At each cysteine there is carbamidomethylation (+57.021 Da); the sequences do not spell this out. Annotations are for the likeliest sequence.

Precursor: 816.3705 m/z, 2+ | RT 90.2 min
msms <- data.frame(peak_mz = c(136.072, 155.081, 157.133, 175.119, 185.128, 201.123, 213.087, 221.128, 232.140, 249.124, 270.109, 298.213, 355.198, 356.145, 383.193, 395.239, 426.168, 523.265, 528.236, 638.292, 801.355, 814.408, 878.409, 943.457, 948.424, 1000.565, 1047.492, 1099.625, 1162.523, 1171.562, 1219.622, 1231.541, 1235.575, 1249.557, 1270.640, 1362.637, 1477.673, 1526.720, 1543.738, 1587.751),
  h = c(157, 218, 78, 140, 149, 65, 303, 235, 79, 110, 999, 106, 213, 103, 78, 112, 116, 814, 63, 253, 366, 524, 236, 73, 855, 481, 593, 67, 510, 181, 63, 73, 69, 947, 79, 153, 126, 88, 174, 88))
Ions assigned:
| m/z | ion |
|---|---|
| 175.119 | y1 +R |
| 232.140 | y2 +G |
| 523.265 | y4 +YQ |
| 638.292 | y5 +D |
| 801.355 | y6 +Y |
| 948.424 | y7 +F |
| 1047.492 | y8 +V |
| 1162.523 | y9 +D |
| 1249.557 | y10 +S |
| 1362.637 | y11 +L |
| 1477.673 | y12 +D |
| 155.081 | b2 +GP |
| 270.109 | b3 +D |
| 383.193 | b4 +L |
| 1231.541 | y10-H2O |
| 355.198 | a4 |
| 201.123 | int(LS) |
| 213.087 | int(PD) |
| 426.168 | int(FYD) |
| 528.236 | int(PDLSD) |
Best candidate: GPDLSDVFYDYQGR, firm, 99%
Calculated monoisotopic mass: 1630.7264 Da | Explained intensity: 69% | Precursor neutral mass: 1630.726 Da

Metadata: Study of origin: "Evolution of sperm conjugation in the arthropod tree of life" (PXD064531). Sample conditions: organism: Cuerna striata; material: spermatostyles (pooled from several males); extract: SDS-PAGE gel slice, in-gel tryptic digest; fraction: gel slice 2. The peptides come from proteins digested with trypsin. The spectra were recorded on Orbitrap Fusion Lumos.